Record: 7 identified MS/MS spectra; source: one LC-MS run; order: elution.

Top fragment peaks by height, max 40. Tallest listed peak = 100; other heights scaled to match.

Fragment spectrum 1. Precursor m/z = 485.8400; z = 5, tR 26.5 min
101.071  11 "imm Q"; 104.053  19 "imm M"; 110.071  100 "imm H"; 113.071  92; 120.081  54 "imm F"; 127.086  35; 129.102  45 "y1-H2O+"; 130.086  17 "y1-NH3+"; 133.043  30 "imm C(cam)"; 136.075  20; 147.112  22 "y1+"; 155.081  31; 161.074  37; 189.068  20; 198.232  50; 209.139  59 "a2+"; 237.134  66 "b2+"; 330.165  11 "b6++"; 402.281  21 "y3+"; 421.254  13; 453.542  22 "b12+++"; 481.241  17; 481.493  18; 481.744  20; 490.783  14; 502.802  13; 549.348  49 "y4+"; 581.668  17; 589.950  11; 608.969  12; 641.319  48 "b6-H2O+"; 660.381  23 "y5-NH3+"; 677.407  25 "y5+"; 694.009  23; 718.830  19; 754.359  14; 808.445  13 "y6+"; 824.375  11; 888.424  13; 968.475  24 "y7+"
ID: HVPTSHPPHHC(cam)AVC(cam)MQFVRK [0.90]
Mods: carbamidomethylation on C11 and carbamidomethylation on C14 | Theoretical neutral mass: 2424.1514 Da | Matched intensity: 57% | Bonds covered: 9 of 19

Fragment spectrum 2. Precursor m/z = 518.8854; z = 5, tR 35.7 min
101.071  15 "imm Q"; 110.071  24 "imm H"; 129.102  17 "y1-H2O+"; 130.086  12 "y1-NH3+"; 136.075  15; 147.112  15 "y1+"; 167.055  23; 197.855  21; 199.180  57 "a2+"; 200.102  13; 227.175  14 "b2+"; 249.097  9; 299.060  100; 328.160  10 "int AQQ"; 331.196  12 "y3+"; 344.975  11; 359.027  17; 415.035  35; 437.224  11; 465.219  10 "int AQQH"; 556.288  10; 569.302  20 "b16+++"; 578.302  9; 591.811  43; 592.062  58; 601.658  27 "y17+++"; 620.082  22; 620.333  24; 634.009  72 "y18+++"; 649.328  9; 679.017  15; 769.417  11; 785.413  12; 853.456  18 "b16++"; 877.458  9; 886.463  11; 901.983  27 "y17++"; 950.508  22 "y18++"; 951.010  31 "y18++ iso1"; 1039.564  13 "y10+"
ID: LLAQQHPPPDRQAVPGRPGPFPSK [0.90]
Mods: none | Theoretical neutral mass: 2589.3928 Da | Matched intensity: 46% | Bonds covered: 7 of 23

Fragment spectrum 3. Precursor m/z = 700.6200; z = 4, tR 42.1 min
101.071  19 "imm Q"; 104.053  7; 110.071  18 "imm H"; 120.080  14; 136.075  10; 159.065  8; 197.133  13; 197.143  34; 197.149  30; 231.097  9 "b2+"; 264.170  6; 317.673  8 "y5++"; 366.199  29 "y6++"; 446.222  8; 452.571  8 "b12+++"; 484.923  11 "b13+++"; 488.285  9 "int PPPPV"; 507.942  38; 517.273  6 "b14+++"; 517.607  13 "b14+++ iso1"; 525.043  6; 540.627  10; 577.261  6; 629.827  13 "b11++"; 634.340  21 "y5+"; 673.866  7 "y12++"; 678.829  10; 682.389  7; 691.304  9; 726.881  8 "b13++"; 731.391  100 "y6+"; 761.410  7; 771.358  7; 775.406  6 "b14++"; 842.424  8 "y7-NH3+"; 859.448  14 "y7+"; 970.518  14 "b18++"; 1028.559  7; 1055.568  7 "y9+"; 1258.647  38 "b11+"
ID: TEEQGIPRPLHPPPPPPVQPPQHPR isolated at M+1 [0.90]
Mods: none | Theoretical neutral mass: 2797.4776 Da | Matched intensity: 61% | Bonds covered: 9 of 24

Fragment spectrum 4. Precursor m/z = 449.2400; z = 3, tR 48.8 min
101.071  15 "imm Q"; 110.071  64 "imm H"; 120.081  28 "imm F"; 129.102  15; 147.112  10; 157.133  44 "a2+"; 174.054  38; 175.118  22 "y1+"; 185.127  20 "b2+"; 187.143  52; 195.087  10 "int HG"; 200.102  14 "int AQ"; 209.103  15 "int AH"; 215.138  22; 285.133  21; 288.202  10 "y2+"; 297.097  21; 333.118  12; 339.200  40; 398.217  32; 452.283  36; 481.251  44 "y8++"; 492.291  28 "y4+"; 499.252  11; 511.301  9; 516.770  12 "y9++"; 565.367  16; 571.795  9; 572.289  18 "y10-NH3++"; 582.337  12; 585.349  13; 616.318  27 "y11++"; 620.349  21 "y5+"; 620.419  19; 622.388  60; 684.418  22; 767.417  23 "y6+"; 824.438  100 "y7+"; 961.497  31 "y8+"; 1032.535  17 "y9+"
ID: LAQAHGFQGFLR isolated at M+1 [0.85] / none of these [0.15]
Mods: none | Theoretical neutral mass: 1343.7099 Da | Matched intensity: 54% | Bonds covered: 10 of 11

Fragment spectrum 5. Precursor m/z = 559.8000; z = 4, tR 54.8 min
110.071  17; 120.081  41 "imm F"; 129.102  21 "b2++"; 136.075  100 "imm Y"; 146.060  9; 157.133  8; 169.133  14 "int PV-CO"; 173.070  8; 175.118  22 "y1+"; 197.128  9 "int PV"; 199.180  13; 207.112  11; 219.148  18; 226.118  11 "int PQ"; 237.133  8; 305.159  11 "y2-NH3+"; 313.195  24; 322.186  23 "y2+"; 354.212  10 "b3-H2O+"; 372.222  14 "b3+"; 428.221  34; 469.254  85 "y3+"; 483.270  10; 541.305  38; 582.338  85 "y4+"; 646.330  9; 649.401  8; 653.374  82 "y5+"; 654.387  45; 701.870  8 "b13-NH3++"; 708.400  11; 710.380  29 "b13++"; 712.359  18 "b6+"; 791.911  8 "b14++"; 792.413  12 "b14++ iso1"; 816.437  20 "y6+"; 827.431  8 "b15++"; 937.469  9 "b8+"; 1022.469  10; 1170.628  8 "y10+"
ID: KKDPNEPQKPVSAYALFFR isolated at M+1 [0.90]
Mods: none | Theoretical neutral mass: 2234.1848 Da | Matched intensity: 70% | Bonds covered: 11 of 18

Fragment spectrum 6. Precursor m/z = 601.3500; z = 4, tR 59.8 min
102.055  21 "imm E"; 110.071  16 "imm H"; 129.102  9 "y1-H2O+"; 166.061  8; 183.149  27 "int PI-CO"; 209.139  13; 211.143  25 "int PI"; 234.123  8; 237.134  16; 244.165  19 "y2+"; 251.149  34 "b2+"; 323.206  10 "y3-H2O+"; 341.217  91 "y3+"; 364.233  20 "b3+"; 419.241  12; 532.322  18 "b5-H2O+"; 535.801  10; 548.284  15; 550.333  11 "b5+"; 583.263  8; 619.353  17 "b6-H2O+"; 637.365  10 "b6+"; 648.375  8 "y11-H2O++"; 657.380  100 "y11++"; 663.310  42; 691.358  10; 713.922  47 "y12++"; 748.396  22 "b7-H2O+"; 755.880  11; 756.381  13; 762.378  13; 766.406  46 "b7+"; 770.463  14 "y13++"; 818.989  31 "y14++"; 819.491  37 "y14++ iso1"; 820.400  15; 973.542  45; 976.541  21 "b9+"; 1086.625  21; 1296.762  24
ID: IHISVSEPIIPFRETITKPPK [0.99]
Mods: none | Theoretical neutral mass: 2401.3733 Da | Matched intensity: 70% | Bonds covered: 10 of 20

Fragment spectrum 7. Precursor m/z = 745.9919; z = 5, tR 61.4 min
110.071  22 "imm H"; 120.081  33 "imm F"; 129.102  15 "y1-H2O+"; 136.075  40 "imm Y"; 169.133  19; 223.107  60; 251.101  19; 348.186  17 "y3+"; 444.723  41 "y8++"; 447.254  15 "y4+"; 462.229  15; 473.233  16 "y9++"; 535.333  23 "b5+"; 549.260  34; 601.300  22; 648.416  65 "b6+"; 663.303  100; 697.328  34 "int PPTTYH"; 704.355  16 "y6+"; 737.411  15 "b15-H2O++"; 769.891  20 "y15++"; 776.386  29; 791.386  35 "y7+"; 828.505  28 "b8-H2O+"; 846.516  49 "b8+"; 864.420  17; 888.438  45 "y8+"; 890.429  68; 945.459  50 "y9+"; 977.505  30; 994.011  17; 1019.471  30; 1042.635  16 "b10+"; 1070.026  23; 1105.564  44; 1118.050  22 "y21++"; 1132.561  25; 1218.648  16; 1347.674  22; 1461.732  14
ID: PRPALLPTPVSFGSAPPTTYHPPLQSAGPSEQVNSK [0.90]
Mods: none | Theoretical neutral mass: 3724.9213 Da | Matched intensity: 51% | Bonds covered: 12 of 35

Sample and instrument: The sample was taken from Homo sapiens. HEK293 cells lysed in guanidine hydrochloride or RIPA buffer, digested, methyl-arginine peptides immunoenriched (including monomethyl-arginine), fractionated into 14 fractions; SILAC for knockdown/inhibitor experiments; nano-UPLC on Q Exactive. Experimental condition: strain: HEK293; material: cells; method: SILAC labelling; fraction: 11. Protein digestion was performed with trypsin. The peptide ions were fragmented by HCD.